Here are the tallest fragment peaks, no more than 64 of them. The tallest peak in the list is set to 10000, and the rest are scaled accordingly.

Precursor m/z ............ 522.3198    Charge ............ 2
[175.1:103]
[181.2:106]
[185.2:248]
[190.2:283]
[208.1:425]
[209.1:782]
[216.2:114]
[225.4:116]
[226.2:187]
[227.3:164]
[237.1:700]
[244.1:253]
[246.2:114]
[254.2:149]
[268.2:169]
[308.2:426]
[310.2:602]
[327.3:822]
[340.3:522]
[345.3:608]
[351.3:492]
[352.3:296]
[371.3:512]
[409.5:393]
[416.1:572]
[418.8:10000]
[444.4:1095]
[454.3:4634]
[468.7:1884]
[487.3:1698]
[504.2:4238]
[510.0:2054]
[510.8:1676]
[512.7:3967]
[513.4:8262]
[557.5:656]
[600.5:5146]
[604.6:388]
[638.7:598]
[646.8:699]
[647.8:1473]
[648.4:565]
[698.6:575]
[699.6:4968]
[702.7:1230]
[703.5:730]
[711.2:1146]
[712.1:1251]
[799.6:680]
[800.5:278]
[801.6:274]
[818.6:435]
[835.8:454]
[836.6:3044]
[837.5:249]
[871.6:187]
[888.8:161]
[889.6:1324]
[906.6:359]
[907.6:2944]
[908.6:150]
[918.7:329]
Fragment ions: {"b2-H2O": 190.2, "b3-H2O": 327.3, "y4": 340.3, "b3": 345.3, "y8²⁺": 418.8, "b4": 444.4, "y9²⁺": 454.3, "y5": 487.3, "parent-H2O²⁺": 513.4, "b5": 557.5, "y6": 600.5, "y7": 699.6, "b8": 818.6, "y8": 836.6, "y8 13C": 837.5, "b9-H2O": 871.6, "b9": 889.6, "y9": 907.6, "y9 13C": 908.6}
Possible identities: {"K[+8.0142]AHVIFGGAK[+8.0142]": "almost certain"}
Mods: a heavy SILAC label on K1 and a heavy SILAC label on K10
Theoretical neutral mass: 1042.6258 Da
Share of listed intensity explained: 60%
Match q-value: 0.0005
Measured neutral mass: 1042.625 Da
Order taken from the database: none

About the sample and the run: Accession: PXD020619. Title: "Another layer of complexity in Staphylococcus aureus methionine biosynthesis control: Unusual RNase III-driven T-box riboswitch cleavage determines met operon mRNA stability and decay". Organism(s): Staphylococcus aureus subsp. aureus str. Newman. Sample conditions: strain: Newman; material: cells; medium: chemically defined medium without methionine; treatment: methionine addition after methionine deprivation; dose: 10 mM methionine. Peptides were generated by digestion with trypsin. Fragment m/z values are accurate only to about 0.5.